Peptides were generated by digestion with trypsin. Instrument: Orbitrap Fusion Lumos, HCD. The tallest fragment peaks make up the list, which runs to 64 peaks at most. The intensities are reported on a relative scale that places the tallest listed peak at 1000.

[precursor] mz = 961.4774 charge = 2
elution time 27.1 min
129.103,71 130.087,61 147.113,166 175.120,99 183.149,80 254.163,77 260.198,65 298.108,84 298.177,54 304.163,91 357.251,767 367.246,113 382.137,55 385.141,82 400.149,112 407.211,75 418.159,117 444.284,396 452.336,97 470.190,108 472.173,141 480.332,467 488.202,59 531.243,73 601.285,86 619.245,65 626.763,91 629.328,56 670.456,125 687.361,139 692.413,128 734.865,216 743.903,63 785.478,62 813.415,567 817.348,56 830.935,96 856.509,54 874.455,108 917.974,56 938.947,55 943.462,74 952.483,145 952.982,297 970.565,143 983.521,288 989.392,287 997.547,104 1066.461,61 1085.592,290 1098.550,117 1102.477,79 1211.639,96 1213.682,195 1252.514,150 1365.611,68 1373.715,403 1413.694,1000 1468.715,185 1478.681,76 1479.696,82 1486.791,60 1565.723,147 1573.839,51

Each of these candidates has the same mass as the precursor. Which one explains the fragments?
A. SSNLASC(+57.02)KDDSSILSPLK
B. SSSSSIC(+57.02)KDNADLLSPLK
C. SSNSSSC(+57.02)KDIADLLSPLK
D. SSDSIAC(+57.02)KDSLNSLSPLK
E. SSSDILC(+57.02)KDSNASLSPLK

Chosen: B (SSSSSIC(+57.02)KDNADLLSPLK). b and y ion matches: 12 for A, 24 for B, 15 for C, 9 for D and 10 for E.

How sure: near certain
Peak assignments: y1 = 147.113, y2 = 260.198, y3 = 357.251, y4 = 444.284, y6 = 670.456, y7 = 785.478, y8 = 856.509, y9 = 970.565, y10 = 1085.592, y11 = 1213.682, y12 = 1373.715, y12(2+) = 687.361, y13 = 1486.791, y13(2+) = 743.903, y14 = 1573.839, y15(2+) = 830.935, y16(2+) = 874.455, y17(2+) = 917.974, b10 = 1066.461, b12 = 1252.514, b12(2+) = 626.763, b13 = 1365.611, b14 = 1478.681, b15 = 1565.723, y1-H2O = 129.103, y1-NH3 = 130.087, b5-H2O = 418.159, b6-H2O = 531.243, prec-H2O(2+) = 952.483, prec-NH3(2+) = 952.982, int(LSP) = 298.177, b14 isotope = 1479.696